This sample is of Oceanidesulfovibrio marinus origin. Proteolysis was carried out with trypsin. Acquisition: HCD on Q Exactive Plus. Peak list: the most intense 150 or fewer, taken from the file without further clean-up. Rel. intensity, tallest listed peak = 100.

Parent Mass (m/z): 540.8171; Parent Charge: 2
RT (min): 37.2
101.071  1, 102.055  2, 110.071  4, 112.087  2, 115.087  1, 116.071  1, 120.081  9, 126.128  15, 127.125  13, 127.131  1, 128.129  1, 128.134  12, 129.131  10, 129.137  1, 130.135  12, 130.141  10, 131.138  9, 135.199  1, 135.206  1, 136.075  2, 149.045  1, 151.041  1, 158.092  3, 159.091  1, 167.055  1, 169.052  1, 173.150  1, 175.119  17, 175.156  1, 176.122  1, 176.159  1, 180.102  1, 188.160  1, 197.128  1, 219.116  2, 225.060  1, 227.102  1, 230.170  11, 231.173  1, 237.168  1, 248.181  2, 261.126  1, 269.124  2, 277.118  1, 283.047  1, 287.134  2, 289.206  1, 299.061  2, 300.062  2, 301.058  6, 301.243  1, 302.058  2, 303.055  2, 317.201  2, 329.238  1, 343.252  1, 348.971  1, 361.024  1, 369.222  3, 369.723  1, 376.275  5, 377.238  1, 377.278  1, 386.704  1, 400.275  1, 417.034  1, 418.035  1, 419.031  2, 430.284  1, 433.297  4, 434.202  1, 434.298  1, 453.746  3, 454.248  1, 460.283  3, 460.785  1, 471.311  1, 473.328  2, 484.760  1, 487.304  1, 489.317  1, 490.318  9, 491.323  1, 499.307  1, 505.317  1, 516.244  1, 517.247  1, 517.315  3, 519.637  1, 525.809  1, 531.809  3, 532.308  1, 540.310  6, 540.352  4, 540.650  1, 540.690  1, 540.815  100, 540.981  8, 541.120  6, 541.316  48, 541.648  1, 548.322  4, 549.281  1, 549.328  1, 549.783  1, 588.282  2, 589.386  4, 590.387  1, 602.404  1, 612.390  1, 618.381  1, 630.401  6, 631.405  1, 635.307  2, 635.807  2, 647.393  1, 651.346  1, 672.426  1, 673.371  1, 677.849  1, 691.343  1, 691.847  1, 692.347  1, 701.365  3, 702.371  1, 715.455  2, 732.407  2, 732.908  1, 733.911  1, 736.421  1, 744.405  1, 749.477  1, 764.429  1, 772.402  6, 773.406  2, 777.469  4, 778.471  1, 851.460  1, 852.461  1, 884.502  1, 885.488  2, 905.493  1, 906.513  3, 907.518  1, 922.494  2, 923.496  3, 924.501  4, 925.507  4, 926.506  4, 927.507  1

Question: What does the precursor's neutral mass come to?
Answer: That works out to 1079.620 Da: (m/z − 1.00728) × 2.

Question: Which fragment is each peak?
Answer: {"175.12": "y1", "651.35": "y5", "764.43": "y6", "317.20": "b1", "430.28": "b2", "517.32": "b3", "630.40": "b4", "777.47": "b5", "906.51": "b6", "158.09": "y1-NH3", "287.13": "y2-NH3", "434.20": "y3-NH3", "499.31": "b3-H2O", "612.39": "b4-H2O", "289.21": "a1", "602.40": "a4", "749.48": "a5", "531.81": "prec-H2O^2+", "540.82": "prec^2+", "102.06": "E immonium", "112.09": "R-NH3 immonium", "120.08": "F immonium", "230.17": "tag ion", "126.13": "reporter", "127.13": "reporter", "127.13": "reporter", "128.13": "reporter", "128.13": "reporter", "129.13": "reporter", "129.14": "reporter", "130.14": "reporter", "130.14": "reporter", "131.14": "reporter", "176.12": "y1 M+1", "231.17": "tag ion M+1", "532.31": "prec-H2O^2+ M+1", "541.32": "prec^2+ M+1", "631.41": "b4 M+1", "778.47": "b5 M+1", "907.52": "b6 M+1"}

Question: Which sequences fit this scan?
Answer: (+229.16)-SLSLFER
Estimated probability: 0.98
Other candidates: none

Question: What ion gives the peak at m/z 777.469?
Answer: Assignment for m/z 777.469: b5, i.e. the first 5 residues (SLSLF), charge 1+.

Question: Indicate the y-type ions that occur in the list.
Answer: y1, y5 and y6.